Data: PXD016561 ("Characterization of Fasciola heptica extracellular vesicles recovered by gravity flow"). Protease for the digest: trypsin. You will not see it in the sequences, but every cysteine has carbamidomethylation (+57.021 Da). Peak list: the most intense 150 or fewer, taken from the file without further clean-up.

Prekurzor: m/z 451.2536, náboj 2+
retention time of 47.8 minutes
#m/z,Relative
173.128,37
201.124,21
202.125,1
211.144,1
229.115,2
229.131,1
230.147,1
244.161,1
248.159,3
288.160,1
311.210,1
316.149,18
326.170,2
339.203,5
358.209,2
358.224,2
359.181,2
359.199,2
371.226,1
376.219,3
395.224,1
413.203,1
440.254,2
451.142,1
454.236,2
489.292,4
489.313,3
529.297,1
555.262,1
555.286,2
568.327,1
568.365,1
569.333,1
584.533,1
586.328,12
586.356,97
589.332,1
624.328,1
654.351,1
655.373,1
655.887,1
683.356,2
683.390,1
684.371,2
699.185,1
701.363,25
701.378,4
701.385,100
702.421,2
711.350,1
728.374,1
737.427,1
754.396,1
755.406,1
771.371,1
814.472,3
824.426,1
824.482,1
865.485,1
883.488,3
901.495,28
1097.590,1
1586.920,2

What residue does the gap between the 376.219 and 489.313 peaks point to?
The step is 113.094; leucine or isoleucine (L/I) has residue mass 113.084 and matches it.

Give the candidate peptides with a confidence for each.
SLDPLQTK
Reliability: 0.99
Alternative assignments: n/a

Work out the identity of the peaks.
173.128 [a2], 201.124 [b2], 202.125 [b2+i], 211.144 [internal-PL], 230.147 [y2-H2O], 248.159 [y2], 288.160 [a3], 316.149 [b3], 326.170 [internal-LDP], 339.203 [internal-PLQ], 358.209 [y3-H2O], 359.199 [y3-NH3], 376.219 [y3], 413.203 [b4], 440.254 [internal-PLQT], 489.313 [y4], 569.333 [y5-NH3], 586.356 [y5], 654.351 [b6], 684.371 [y6-NH3], 701.385 [y6], 755.406 [b7], 814.472 [y7], 901.495 [precursor]